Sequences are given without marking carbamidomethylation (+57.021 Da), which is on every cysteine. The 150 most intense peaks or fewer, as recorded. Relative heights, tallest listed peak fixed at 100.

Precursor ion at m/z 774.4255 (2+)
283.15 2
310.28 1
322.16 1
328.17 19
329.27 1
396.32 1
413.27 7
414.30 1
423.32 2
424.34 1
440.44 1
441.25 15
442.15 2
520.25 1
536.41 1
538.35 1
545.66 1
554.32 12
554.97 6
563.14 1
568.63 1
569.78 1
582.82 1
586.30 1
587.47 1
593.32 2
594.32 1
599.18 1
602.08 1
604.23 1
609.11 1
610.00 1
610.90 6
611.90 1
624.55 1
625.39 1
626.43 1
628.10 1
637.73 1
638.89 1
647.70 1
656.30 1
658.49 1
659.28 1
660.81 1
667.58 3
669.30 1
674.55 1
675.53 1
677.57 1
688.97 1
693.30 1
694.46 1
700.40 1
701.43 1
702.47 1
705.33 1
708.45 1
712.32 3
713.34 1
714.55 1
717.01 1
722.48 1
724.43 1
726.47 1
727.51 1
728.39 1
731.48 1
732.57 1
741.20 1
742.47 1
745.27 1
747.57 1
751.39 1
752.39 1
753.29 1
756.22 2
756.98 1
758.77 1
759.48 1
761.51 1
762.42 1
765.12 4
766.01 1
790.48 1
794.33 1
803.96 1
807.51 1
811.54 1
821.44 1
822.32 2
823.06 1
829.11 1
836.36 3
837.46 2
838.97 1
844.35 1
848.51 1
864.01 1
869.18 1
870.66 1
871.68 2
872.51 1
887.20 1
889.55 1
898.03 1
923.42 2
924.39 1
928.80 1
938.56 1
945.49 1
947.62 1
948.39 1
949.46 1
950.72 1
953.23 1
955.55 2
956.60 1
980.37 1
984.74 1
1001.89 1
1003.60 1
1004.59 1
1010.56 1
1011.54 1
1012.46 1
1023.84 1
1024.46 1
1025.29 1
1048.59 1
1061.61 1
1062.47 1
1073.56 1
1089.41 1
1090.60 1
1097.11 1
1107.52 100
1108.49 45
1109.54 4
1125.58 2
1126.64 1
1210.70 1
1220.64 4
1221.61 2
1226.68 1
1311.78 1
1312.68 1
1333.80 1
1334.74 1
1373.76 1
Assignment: TLLIPSSGGEGLTFR (confident)
Chemical formula: C69H114N18O22
Calculated mass: 1546.8355 Da
Precursor error: +0.6 ppm
Matched intensity: 67%
Backbone bonds with an ion: 5 of 14
Taxon: Ceratopteris richardii
Residues the ladder does not order: T1-L2, P5-S7, G8-E10, G11-R15
Fragment assignments:
1107.52 y11
1108.49 y11 13C
328.17 b3
441.25 b4
554.32 y11(2+)
413.27 a4
610.90 y12(2+)
1220.64 y12
667.58 y13(2+)
836.36 y8
712.32 b7
442.15 b4 13C
593.32 y5
837.46 y8 13C
1221.61 y12 13C
713.34 b7 13C
594.32 y5 13C

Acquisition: Sampled organism(s): Ceratopteris richardii. Experimental condition: run type: fraction series; material: frond extract; extract: native extract, size exclusion chromatography. The peptides come from proteins digested with trypsin. For these measurements the instrument was Orbitrap Fusion. Fragment m/z values are accurate only to about 0.5.